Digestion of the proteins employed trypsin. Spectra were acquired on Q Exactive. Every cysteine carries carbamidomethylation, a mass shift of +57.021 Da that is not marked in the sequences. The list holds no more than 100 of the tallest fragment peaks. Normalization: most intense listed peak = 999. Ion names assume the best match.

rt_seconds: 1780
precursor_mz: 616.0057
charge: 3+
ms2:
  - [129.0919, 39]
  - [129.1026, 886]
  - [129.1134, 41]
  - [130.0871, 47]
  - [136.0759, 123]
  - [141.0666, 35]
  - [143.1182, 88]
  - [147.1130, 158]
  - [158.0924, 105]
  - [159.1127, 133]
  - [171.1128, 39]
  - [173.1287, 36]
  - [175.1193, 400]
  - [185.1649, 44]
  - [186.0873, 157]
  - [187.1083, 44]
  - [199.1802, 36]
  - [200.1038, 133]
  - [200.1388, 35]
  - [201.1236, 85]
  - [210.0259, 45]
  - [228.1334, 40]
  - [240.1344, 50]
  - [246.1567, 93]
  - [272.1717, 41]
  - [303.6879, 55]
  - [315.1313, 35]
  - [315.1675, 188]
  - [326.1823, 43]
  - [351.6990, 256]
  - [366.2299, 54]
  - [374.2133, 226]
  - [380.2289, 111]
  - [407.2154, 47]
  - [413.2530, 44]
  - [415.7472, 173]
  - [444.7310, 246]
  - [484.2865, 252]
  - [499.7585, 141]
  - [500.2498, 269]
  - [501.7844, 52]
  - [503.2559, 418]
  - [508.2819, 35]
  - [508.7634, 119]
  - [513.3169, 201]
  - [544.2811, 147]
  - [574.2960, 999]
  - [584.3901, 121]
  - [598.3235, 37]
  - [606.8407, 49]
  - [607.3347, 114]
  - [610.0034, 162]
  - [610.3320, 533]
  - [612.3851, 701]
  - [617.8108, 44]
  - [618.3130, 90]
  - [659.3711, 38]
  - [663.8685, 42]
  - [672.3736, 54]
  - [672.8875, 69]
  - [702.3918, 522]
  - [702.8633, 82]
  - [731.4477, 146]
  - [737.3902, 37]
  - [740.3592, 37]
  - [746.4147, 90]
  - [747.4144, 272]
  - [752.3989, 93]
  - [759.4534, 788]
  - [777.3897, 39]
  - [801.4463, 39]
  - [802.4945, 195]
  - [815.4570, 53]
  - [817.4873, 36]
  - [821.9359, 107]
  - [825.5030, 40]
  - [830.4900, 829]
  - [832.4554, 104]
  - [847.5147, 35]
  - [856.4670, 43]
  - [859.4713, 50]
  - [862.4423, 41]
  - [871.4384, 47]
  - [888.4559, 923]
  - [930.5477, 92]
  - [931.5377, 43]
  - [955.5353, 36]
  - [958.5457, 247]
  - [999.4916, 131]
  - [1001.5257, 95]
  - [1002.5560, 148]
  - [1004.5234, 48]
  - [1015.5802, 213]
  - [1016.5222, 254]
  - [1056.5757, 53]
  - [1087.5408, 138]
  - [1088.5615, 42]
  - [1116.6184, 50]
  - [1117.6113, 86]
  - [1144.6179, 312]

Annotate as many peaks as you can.
129.1134 is Imm-R, 143.1182 is VA-CO internal, 158.0924 is y1-NH3+, 159.1127 is a2+, 171.1128 is VA internal, 175.1193 is y1+, 186.0873 is QG internal, 187.1083 is b2+, 200.1038 is AQ internal, 200.1388 is KA internal, 246.1567 is y2+, 315.1313 is QGE internal, 315.1675 is GEK internal, 326.1823 is b3-NH3+, 351.6990 is y6++, 374.2133 is y3+, 380.2289 is b7++, 407.2154 is y7-H2O++, 415.7472 is b8++, 444.7310 is y8++, 499.7585 is y9-H2O++, 500.2498 is y9-NH3++, 503.2559 is y4+, 508.2819 is b10++, 508.7634 is y9++, 513.3169 is b5+, 544.2811 is y10++, 574.2960 is y5+, 584.3901 is a6+, 610.0034 is parent-H2O+++, 610.3320 is parent-NH3+++, 612.3851 is b6+, 617.8108 is y11++, 663.8685 is b13-NH3++, 672.3736 is b13++, 702.3918 is y6+, 702.8633 is y13++, 752.3989 is y14++, 759.4534 is b7+, 802.4945 is a8+, 821.9359 is y15-NH3++, 830.4900 is b8+, 871.4384 is y8-NH3+, 888.4559 is y8+, 930.5477 is a9+, 958.5457 is b9+, 999.4916 is y9-NH3+, 1015.5802 is b10+, 1016.5222 is y9+, 1087.5408 is y10+, 1116.6184 is a11+, 1144.6179 is b11+

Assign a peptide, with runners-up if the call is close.
1. SVRVAVFAQGEKAEQAR (prob. 0.99)